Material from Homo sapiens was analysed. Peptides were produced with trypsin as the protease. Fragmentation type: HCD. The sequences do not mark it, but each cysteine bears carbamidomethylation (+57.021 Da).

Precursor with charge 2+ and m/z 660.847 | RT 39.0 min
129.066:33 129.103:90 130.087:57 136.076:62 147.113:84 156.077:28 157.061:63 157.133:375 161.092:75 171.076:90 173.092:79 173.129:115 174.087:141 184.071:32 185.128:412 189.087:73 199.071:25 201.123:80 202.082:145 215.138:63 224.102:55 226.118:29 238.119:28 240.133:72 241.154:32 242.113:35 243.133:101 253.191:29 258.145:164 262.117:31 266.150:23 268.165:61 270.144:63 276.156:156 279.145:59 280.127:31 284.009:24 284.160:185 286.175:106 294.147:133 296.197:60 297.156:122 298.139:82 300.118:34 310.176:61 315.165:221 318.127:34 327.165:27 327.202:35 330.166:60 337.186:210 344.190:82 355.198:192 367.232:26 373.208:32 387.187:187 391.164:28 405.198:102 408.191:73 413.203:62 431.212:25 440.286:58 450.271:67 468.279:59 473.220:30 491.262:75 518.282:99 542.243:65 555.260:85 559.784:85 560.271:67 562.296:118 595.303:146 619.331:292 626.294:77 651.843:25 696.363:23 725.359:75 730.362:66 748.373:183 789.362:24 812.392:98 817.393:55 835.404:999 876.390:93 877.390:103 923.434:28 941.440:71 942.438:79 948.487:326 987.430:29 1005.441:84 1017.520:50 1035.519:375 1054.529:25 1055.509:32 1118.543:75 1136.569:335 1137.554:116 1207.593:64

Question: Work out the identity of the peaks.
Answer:
y1 +K: 147.11
y2 +E: 276.16
y3 +E: 405.20
y4 +L: 518.28
y5 +T: 619.33
y6 +E: 748.37
y7 +S: 835.40
y8 +I: 948.49
y9 +S: 1035.52
y10 +T: 1136.57
b2 +LA: 185.13
b3 +T: 286.18
b4 +S: 373.21
y1-H2O: 129.10
y1-NH3: 130.09
y2-H2O: 258.15
y3-H2O: 387.19
y6-H2O: 730.36
y7-H2O: 817.39
y10-H2O^2: 559.78
y10-NH3^2: 560.27
y11-H2O^2: 595.30
b3-H2O: 268.17
b4-H2O: 355.20
b5-H2O: 468.28
a2: 157.13
parent-H2O^2: 651.84
int(TS-CO): 161.09
int(TS-H2O): 171.08
int(AT): 173.09
int(SI-CO): 173.13
int(TS): 189.09
int(SI): 201.12
int(TL): 215.14
int(LE): 243.13
int(SET-H2O): 300.12
int(SET): 318.13
int(ISE): 330.17
int(ISET): 431.21

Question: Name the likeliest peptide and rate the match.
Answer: LATSISETLEEK (99%)

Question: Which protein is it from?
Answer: Ubiquitin-like modifier-activating enzyme 6 (UBA6, A0AVT1), residues 357 to 368.

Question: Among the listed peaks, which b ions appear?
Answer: b2, b3 and b4.

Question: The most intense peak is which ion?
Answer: Peak at m/z 835.404, assigned y7: the last 7 residues (SETLEEK), charge 1+.

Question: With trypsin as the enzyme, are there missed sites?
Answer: Zero.